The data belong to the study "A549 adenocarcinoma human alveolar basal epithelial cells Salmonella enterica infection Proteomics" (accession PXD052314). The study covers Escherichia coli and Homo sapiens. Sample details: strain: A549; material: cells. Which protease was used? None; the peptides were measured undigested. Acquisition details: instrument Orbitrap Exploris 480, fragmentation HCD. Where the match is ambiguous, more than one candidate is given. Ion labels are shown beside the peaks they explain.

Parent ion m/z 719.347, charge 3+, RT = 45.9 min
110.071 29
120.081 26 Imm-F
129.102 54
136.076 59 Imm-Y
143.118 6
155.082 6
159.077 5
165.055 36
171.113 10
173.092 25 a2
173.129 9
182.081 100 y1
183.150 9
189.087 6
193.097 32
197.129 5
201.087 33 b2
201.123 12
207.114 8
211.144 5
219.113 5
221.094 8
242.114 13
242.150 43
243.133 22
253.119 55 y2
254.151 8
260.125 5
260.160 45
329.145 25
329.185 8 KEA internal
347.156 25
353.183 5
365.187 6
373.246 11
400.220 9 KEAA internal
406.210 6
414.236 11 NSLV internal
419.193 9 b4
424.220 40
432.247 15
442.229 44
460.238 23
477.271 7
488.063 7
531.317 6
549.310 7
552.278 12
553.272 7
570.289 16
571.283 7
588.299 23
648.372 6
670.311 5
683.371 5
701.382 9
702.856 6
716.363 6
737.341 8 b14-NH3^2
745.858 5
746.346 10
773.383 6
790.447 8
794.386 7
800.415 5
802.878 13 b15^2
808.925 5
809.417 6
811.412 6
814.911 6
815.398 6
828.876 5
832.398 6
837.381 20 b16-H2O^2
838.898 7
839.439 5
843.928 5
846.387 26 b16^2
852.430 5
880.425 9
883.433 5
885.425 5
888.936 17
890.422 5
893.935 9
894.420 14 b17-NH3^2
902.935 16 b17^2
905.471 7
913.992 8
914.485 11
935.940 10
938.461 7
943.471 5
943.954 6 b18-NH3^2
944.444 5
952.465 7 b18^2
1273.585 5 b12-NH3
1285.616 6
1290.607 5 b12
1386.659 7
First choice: AEFATGNDRKEAAENSLVAY
Match probability: 0.90
Modified residues: none | Elemental formula: C92H142N26O34 | Intensity explained: 33% | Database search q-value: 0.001 | Neutral mass: 2155.019 Da